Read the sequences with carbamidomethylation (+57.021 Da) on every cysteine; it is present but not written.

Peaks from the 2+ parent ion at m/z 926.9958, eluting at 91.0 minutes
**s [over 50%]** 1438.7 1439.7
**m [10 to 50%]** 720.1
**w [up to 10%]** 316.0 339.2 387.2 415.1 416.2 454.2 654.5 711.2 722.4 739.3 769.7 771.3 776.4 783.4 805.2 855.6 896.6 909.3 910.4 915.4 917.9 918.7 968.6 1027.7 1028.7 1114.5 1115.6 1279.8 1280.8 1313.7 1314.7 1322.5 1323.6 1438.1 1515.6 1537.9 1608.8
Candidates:
- LMAVPNLSMLETVDSVK(+6.02): 99%
Molecular formula: C74[13C]6H139N19O26S2
Theoretical neutral mass: 1851.9781 Da
Intensity explained: 82%
Protein match: Pyridoxal phosphate homeostasis protein (Plpbp, Q9Z2Y8)
Species: Mus musculus
Precursor neutral mass: 1851.977 Da
Order not shown by the fragments: L1-M2, P5-L7, T12-V13, S15-K17
Fragment assignments:
316.0 b3
339.2 y3
387.2 a4
415.1 b4
454.2 y4
654.5 y6
720.1 y13++
722.4 b7-NH3
739.3 b7
769.7 y14++
783.4 y7
805.2 y15++
896.6 y8
1027.7 y9
1028.7 y9 iso1
1114.5 y10
1115.6 y10 iso1
1323.6 y12-H2O
1438.7 y13
1439.7 y13 iso1
1537.9 y14
1608.8 y15

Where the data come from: Organism: Mus musculus. Enzyme used for proteolysis: trypsin. Spectrometer: LTQ Orbitrap. Fragment masses are of low resolution, good to about 0.5 m/z.